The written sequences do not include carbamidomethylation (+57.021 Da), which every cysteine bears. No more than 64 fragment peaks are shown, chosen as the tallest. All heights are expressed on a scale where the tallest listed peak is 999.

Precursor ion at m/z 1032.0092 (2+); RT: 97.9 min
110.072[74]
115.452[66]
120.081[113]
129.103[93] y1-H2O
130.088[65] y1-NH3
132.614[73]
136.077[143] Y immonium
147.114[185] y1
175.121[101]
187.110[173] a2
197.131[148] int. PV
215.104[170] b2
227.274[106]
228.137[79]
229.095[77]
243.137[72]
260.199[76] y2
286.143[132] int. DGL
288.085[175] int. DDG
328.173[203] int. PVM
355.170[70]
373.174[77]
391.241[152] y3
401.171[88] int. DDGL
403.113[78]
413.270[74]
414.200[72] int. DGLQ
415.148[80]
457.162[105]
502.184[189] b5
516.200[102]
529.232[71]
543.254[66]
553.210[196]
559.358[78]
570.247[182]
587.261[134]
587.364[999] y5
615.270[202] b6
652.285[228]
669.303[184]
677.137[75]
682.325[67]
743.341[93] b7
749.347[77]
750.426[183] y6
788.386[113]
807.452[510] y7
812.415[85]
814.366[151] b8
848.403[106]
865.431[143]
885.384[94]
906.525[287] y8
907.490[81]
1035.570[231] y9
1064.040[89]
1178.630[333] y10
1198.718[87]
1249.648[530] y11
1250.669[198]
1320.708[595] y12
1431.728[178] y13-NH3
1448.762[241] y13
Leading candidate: DVDDGLQAAE[+14.0157]EVGYPVMIK
Confidence: strong, 85%
Mods: methylation on E10; Chemical formula: C90H143N21O32S; Precursor error: +5.3 ppm; Intensity explained: 64%; Measured neutral mass: 2062.004 Da; Order taken from the database: D1-V2, D3-G5, P15-V16

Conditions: Origin (species): Homo sapiens. Experimental condition: material: RNA pull-down eluate; treatment: bait: biotinylated antisense HILPS RNA (control). Proteins were proteolysed with trypsin. Mass spectrometer Q Exactive, fragmentation HCD.